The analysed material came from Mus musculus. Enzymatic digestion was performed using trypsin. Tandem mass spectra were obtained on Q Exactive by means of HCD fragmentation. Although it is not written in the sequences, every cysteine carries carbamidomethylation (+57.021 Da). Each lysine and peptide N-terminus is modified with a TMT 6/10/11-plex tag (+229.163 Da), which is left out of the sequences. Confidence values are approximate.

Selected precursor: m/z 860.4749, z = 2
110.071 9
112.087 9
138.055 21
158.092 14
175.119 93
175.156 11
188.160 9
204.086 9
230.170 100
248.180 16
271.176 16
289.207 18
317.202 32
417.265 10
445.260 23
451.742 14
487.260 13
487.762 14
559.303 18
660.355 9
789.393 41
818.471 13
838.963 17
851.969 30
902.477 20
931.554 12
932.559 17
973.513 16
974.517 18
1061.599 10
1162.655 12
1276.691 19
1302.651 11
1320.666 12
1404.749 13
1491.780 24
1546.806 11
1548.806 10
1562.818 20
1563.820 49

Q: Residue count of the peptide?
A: Peptide length = 14 residues.

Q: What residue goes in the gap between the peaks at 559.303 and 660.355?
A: The difference is 101.052, which corresponds to threonine (T), residue mass 101.048.

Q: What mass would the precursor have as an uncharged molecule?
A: 1718.935 Da [(m/z − 1.00728) × 2].

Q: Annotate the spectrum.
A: 175.119 (y1 +R); 818.471 (y8); 931.554 (y9 +L); 317.202 (b1 +S); 445.260 (b2 +Q); 559.303 (b3 +N); 660.355 (b4 +T); 789.393 (b5 +E); 902.477 (b6 +L); 973.513 (b7 +A); 158.092 (y1-NH3); 271.176 (y2-NH3); 289.207 (a1); 417.265 (a2); 112.087 (imm(R-NH3)); 230.170 (tag ion); 974.517 (b7 iso1)

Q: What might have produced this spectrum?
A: {"SQNTELASTASLLR": "confident"}